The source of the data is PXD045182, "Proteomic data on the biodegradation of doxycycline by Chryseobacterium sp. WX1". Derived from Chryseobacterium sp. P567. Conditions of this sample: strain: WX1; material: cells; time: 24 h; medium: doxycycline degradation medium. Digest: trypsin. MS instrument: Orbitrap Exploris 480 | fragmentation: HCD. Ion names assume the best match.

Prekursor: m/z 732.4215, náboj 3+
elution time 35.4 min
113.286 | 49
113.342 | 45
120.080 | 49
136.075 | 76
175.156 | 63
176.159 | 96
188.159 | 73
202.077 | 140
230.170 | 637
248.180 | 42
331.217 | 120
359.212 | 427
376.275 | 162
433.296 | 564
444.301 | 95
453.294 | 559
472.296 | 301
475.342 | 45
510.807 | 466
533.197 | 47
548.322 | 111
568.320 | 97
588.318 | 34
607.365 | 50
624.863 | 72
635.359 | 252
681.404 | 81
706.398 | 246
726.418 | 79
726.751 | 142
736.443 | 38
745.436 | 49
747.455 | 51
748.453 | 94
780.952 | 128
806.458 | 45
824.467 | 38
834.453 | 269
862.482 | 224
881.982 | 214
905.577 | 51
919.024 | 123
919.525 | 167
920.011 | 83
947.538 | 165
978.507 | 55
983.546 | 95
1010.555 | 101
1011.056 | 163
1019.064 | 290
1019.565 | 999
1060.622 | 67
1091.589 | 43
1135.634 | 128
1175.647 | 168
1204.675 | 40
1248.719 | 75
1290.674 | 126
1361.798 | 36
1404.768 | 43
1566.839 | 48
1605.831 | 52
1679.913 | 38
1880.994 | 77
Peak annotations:
376.275	y1 +K[+229.1629]
433.296	y2 +G
548.322	y3 +N[+0.9840]
905.577	y4 +K[+229.1629]
453.294	y4++
510.807	y5++ +D
1135.634	y6 +D
568.320	y6++
1248.719	y7 +I
624.863	y7++
1361.798	y8 +L
681.404	y8++
745.436	y9++ +Q
780.952	y10++ +A
862.482	y11++ +Y
919.024	y12++ +I
359.212	b1 +[+229.1629]-E
472.296	b2 +I
635.359	b3 +Y
706.398	b4 +A
834.453	b5 +Q
947.538	b6 +L
1060.622	b7 +I
1175.647	b8 +D
1290.674	b9 +D
824.467	b10++ +K[+229.1629]
881.982	b11++ +N[+0.9840]
331.217	a1
444.301	a2
607.365	a3
806.458	a5
726.418	precursor-H2O+++
726.751	precursor-NH3+++
588.318	internal DDK[+229.1629]
136.075	immonium Y
230.170	intact tag
919.525	y12++ isotope
Best candidate: [+229.1629]-EIYAQLIDDK[+229.1629]N[+0.9840]GK[+229.1629]
Probability: 0.99
Modifications: a TMT 6/10/11-plex tag on the N-terminus, a TMT 6/10/11-plex tag on K10, deamidation on N11 and a TMT 6/10/11-plex tag on K13 | Molecular formula: C90[13C]12H166N19[15N]3O30 | Theoretical neutral mass: 2194.2454 Da | Error: -1.2 ppm | From protein: Large ribosomal subunit protein uL18 (rplR, A0A411DNN7) | Location: 37-49 | Neutral mass: 2194.243 Da